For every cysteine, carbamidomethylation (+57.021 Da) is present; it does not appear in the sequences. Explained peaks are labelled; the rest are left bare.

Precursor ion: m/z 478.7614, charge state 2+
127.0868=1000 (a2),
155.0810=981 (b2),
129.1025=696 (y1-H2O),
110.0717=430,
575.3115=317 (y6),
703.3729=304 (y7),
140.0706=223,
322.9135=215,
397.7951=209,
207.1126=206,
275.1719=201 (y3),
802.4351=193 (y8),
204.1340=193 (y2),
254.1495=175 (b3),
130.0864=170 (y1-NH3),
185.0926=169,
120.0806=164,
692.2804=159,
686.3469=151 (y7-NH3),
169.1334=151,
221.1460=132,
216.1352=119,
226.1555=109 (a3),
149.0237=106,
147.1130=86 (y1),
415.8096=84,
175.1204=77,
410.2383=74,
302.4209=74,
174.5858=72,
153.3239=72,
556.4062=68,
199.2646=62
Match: GPVQTQAAGK
Confidence in the match: 99%
Other contenders: none
PTMs: none; Share of listed intensity explained: 61%; Bond coverage: 6 of 9; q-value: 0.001; Precursor neutral mass: 955.508 Da

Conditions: The peptides result from digestion with trypsin. These spectra were measured on Orbitrap Fusion. The software merged each recognised isotope cluster into one peak at charge 1.